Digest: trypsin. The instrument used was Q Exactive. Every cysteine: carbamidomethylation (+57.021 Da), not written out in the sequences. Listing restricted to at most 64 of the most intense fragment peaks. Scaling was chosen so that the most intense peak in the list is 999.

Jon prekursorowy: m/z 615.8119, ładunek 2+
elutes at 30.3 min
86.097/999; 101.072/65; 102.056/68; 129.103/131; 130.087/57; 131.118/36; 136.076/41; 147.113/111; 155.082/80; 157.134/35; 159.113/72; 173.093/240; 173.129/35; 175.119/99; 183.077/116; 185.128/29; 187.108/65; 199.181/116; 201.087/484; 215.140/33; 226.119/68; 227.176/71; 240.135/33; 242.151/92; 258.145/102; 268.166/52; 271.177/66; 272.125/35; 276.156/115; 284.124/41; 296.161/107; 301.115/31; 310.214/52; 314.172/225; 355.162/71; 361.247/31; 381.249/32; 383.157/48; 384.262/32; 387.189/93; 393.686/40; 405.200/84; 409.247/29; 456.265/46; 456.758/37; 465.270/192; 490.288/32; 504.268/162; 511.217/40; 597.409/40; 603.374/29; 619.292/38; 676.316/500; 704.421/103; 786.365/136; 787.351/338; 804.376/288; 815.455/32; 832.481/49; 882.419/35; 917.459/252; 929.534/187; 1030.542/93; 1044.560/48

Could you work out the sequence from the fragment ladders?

With m/z 615.8119 and charge 2+, the precursor has a neutral mass of 1229.609 Da.

Reading the y ions from the C-terminus, with water plus a proton (19.018) as the start:
y1 147.113: +128.095 = K
y2 276.156: +129.043 = E
y3 405.200: +129.044 = E
y4 504.268: +99.068 = V
y5 619.292: +115.024 = D
y6 676.316: +57.024 = G
y7 804.376: +128.060 = Q
y8 917.459: +113.083 = L/I
y9 1030.542: +113.083 = L/I
Whole peptide (MH+) minus the last y ion: 200.07 = possibly A + E (order not shown)

Reading the b ions from the N-terminus, with a proton (1.007) as the start:
b2 201.087: +200.080 = possibly A + E (order not shown)
b3 314.172: +113.085 = L/I

So far the sequence reads <gap 200.080>LLQGDVEEK, with masses in place of the unread parts. Mass does not tell L from I, so L stands for either.

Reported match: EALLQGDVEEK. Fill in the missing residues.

200.080 = EA (calculated 200.080)
Its calculated mass is 1229.614 Da, and the precursor gives 1229.609.

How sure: 99%
Fragment ions:
mz,ion
86.097,imm(L/I)
101.072,imm(Q)
102.056,a1
129.103,y1-H2O
130.087,y1-NH3
147.113,y1
157.134,int AL-CO
173.093,a2
183.077,b2-H2O
185.128,int AL
199.181,int LL-CO
201.087,b2
227.176,int LL
242.151,int LQ
258.145,y2-H2O
272.125,int GDV
276.156,y2
296.161,b3-H2O
301.115,int QGD
314.172,b3
387.189,y3-H2O
393.686,y7-H2O++
405.200,y3
409.247,b4-H2O
504.268,y4
619.292,y5
676.316,y6
786.365,y7-H2O
787.351,y7-NH3
804.376,y7
917.459,y8
1030.542,y9